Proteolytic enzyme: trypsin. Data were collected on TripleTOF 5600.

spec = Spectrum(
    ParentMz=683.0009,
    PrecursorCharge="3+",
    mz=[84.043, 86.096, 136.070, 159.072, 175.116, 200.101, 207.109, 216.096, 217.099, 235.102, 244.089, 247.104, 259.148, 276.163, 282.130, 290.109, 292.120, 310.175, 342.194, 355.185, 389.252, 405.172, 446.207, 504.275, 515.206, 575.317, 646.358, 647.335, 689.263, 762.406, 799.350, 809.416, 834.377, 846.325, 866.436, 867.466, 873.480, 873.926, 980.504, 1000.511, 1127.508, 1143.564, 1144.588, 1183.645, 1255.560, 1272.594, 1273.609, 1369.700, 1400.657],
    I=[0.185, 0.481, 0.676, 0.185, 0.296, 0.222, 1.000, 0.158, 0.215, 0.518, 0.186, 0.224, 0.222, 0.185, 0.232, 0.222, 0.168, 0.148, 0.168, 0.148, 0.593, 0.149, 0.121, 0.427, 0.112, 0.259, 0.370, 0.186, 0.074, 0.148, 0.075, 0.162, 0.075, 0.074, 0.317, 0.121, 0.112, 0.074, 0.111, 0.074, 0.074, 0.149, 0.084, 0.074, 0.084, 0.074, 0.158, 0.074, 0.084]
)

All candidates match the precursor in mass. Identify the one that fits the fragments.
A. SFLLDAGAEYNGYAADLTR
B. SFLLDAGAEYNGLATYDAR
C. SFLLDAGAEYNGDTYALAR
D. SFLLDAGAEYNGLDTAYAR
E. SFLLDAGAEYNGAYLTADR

The answer is A.

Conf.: 99%
Ions assigned: 86.096 imm. L/I, 175.116 y1, 207.109 a2, 217.099 b2-H2O, 276.163 y2, 389.252 y3, 504.275 y4, 575.317 y5, 646.358 y6, 647.335 b6, 809.416 y7, 866.436 y8, 1143.564 y10, 1255.560 y11-NH3, 1272.594 y11, 1400.657 y13